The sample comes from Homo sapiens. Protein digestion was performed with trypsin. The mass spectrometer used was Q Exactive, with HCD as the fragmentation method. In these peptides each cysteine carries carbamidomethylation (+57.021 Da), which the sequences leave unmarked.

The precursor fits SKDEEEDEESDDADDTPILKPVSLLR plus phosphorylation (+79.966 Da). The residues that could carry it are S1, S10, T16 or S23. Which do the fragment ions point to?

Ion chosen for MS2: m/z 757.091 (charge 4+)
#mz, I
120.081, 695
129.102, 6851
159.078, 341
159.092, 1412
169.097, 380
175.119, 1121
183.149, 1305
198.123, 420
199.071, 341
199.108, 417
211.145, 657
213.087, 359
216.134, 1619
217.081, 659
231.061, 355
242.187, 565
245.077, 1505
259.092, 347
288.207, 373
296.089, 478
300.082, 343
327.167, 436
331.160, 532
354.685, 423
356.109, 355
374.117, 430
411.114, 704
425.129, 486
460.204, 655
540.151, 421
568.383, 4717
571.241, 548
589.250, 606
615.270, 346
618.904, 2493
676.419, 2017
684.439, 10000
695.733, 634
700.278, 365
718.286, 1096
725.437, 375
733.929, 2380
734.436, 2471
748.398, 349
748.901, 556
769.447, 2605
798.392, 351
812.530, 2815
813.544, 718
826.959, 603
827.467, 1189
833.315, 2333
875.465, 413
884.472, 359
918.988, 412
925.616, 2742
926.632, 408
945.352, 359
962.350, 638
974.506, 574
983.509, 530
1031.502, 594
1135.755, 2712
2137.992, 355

Ion(s) y(11)^2 at 618.904, y(13)^2 at 733.929 and y(14)^2 at 769.447: match for S10, no match for T16. Modification at S10 explains b(2) at 216.134, b(6) at 718.286 and b(7) at 833.315; modification at S1 does not. It is S10, and not S23, that fits y(10)^2 at 568.383, y(6) at 684.439 and y(7) at 812.530. S10 is the modified position, so the peptide reads SKDEEEDEES[Phospho]DDADDTPILKPVSLLR.

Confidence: 0.99
Peak identities: 684.439 -> y(6); 568.383 -> y(10)^2; 812.530 -> y(7); 925.616 -> y(8); 1135.755 -> y(10); 769.447 -> y(14)^2; 618.904 -> y(11)^2; 734.436 -> y(13)^2 iso1; 733.929 -> y(13)^2; 833.315 -> b(7); 676.419 -> y(12)^2; 216.134 -> b(2); 245.077 -> DE internal; 183.149 -> PI-CO internal; 827.467 -> y(15)^2 iso1; 175.119 -> y(1); 718.286 -> b(6); 217.081 -> DT internal; 211.145 -> PI internal; 460.204 -> b(4); 962.350 -> b(8); 695.733 -> b(12)-H3PO4^2; 589.250 -> b(5); 826.959 -> y(15)^2; 242.187 -> LK internal; 571.241 -> b(5)-H2O; 331.160 -> b(3); 983.509 -> y(18)-H3PO4^2; 374.117 -> DEE internal; 198.123 -> b(2)-H2O; 199.108 -> b(2)-NH3; 875.465 -> y(16)-H2O^2; 918.988 -> y(17)-H3PO4^2; 288.207 -> y(2); 700.278 -> b(6)-H2O; 884.472 -> y(16)^2; 945.352 -> b(17)-H3PO4^2; 231.061 -> DD internal; 356.109 -> DEE-H2O internal; 259.092 -> EE internal; 199.071 -> DT-H2O internal